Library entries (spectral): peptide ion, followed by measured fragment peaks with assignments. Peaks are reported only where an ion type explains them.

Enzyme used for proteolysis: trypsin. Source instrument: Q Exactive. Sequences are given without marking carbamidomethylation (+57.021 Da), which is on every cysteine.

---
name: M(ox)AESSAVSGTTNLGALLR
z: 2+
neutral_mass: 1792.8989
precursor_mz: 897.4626
ions:
  - mz: 155.081
    intensity: 9
    annotation: "b(2)-CH4SO"
  - mz: 169.097
    intensity: 9
    annotation: "internal VS-H2O"
  - mz: 175.119
    intensity: 34
    annotation: "y(1)"
  - mz: 187.107
    intensity: 7
    annotation: "internal VS"
  - mz: 191.084
    intensity: 8
    annotation: "a(2)"
  - mz: 219.079
    intensity: 29
    annotation: "b(2)"
  - mz: 284.124
    intensity: 11
    annotation: "b(3)-CH4SO"
  - mz: 288.203
    intensity: 9
    annotation: "y(2)"
  - mz: 348.121
    intensity: 25
    annotation: "b(3)"
  - mz: 417.142
    intensity: 4
    annotation: "b(4)-H2O"
  - mz: 435.154
    intensity: 8
    annotation: "b(4)"
  - mz: 529.345
    intensity: 9
    annotation: "y(5)"
  - mz: 575.212
    intensity: 9
    annotation: "b(6)-H2O"
  - mz: 593.222
    intensity: 8
    annotation: "b(6)"
  - mz: 756.471
    intensity: 5
    annotation: "y(7)"
  - mz: 857.518
    intensity: 6
    annotation: "y(8)"
  - mz: 958.569
    intensity: 8
    annotation: "y(9)"
  - mz: 1015.587
    intensity: 39
    annotation: "y(10)"
  - mz: 1084.604
    intensity: 7
    annotation: "y(11)-H2O"
  - mz: 1102.620
    intensity: 100
    annotation: "y(11)"
  - mz: 1201.687
    intensity: 46
    annotation: "y(12)"
  - mz: 1272.724
    intensity: 23
    annotation: "y(13)"
  - mz: 1359.760
    intensity: 19
    annotation: "y(14)"
  - mz: 1446.790
    intensity: 28
    annotation: "y(15)"
  - mz: 1575.831
    intensity: 6
    annotation: "y(16)"
Confidence: secure, 99%

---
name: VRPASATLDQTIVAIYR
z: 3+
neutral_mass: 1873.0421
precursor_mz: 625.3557
ions:
  - mz: 136.075
    intensity: 66
    annotation: "Imm-Y"
  - mz: 175.119
    intensity: 54
    annotation: "y(1)"
  - mz: 187.144
    intensity: 24
    annotation: "internal TL-CO"
  - mz: 201.123
    intensity: 25
    annotation: "internal LD-CO"
  - mz: 215.139
    intensity: 36
    annotation: "internal TL"
  - mz: 229.118
    intensity: 19
    annotation: "internal LD"
  - mz: 239.150
    intensity: 16
    annotation: "b(2)-NH3"
  - mz: 338.181
    intensity: 15
    annotation: "y(2)"
  - mz: 451.264
    intensity: 18
    annotation: "y(3)"
  - mz: 522.302
    intensity: 56
    annotation: "y(4)"
  - mz: 582.333
    intensity: 27
    annotation: "b(6)"
  - mz: 604.342
    intensity: 15
    annotation: "y(5)-NH3"
  - mz: 621.370
    intensity: 100
    annotation: "y(5)"
  - mz: 665.372
    intensity: 23
    annotation: "b(7)-H2O"
  - mz: 683.381
    intensity: 41
    annotation: "b(7)"
  - mz: 734.455
    intensity: 56
    annotation: "y(6)"
  - mz: 768.469
    intensity: 15
    annotation: "a(8)"
  - mz: 796.465
    intensity: 27
    annotation: "b(8)"
  - mz: 835.502
    intensity: 41
    annotation: "y(7)"
  - mz: 911.493
    intensity: 45
    annotation: "b(9)"
  - mz: 1122.588
    intensity: 22
    annotation: "b(11)-H2O"
Confidence: secure, 99%